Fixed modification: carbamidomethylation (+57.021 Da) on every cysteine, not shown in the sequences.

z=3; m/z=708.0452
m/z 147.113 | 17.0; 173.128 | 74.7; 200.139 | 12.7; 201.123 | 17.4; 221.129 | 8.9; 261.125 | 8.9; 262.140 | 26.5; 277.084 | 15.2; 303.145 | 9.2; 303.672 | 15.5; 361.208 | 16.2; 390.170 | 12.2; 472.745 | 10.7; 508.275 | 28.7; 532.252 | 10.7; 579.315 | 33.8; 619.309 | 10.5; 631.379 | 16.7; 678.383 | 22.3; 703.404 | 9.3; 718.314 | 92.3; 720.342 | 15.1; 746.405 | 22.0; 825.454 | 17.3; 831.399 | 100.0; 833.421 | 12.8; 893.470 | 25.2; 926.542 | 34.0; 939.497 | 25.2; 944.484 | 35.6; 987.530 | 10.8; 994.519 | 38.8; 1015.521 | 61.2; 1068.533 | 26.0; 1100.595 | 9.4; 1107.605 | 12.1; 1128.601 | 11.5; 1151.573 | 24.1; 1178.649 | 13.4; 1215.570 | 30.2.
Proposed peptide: YRPDADILALTFDEKVQK
Reliability: high
Calculated mass: 2121.1106 Da
Bonds covered: 10 of 17
Protein's organism: Streptococcus mutans
Measured neutral mass: 2121.114 Da
Ion assignments: 147.113 (y1), 631.379 (y5), 746.405 (y6), 893.470 (y7), 994.519 (y8), 1107.605 (y9), 1178.649 (y10), 532.252 (b4), 718.314 (b6), 831.399 (b7), 944.484 (b8), 472.745 (b8++), 1015.521 (b9), 1128.601 (b10), 303.145 (b2-NH3), 987.530 (a9)
Probable co-eluting peptide: TVM(ox)ENFVAFVDK, charge 2, m/z 708.35; its peaks: 201.123 (b2), 262.140 (y2), 361.208 (y3), 508.275 (y4), 579.315 (y5), 678.383 (y6), 825.454 (y7), 939.497 (y8), 1068.533 (y9), 1215.570 (y10)

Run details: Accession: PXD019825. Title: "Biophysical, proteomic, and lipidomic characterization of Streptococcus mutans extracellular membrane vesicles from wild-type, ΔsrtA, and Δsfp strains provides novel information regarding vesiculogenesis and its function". The biological material was derived from Streptococcus mutans serotype C. The sample: material: cytoplasmic membrane; medium: Terleckyj defined medium; genotype: wild type. The proteins underwent trypsin digestion. Source instrument: Q Exactive HF.